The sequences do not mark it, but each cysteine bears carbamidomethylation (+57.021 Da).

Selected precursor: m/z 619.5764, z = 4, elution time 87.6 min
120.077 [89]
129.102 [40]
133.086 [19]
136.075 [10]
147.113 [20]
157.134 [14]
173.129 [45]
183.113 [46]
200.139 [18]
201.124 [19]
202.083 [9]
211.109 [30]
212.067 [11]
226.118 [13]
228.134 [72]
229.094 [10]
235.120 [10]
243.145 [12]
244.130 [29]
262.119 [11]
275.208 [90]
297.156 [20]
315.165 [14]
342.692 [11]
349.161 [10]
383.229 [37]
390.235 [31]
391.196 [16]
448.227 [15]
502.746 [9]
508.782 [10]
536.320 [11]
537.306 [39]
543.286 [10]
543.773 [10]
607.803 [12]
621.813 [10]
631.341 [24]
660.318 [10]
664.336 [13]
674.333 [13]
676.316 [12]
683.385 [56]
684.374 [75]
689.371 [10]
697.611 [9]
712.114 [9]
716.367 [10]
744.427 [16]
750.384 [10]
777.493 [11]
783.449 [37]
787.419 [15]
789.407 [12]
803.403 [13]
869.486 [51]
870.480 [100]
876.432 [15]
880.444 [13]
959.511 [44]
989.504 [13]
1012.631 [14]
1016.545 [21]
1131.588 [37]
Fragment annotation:
147.113,y1
275.208,y2
390.235,y3
537.306,y4
684.374,y5
342.692,y5^2+
783.449,y6
870.480,y7
1131.588,y9
228.134,b2
315.165,b3
502.746,b9^2+
803.403,b14^2+
129.102,y1-H2O
621.813,y10-NH3^2+
211.109,b2-NH3
297.156,b3-H2O
543.286,b10-H2O^2+
543.773,b10-NH3^2+
664.336,b12-NH3^2+
200.139,a2
173.129,internal SL-CO
183.113,internal SL-H2O
201.124,internal SL
202.083,internal NS
229.094,internal NN
235.120,internal PH
244.130,internal N[Deamidated]K
262.119,internal NF
349.161,internal NPH
391.196,internal FN[Deamidated]K
448.227,internal PHNV
689.371,internal PHNVLQ
Assignment: LNSLNNPHNVLQNFSVFFN[Deamidated]KK
Match confidence: 0.95
Formula: C113H171N31O32
Monoisotopic mass: 2474.2706 Da
Precursor mass error: +2.4 ppm
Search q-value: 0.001
Source protein: Merozoite surface protein 1 (MSP1, Q8I0U8)
Position in protein: 1096-1116
Protein's organism: Plasmodium falciparum
Neutral mass: 2474.276 Da

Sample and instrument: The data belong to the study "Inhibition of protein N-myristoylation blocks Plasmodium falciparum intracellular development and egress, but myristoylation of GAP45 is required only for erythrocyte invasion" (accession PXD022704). Species of origin: Plasmodium falciparum 3D7. The sample: strain: 3D7; material: schizont-stage parasites (saponin-lysed infected erythrocytes); treatment: vehicle (DMSO); time: 11 hours labelling, 34 to 45 hours post-invasion; medium: RPMI 1640 with Albumax II; extract: YnMyr-labelled proteins, neutravidin enriched. The protein sample was treated with trypsin for digestion. Data were collected on Q Exactive.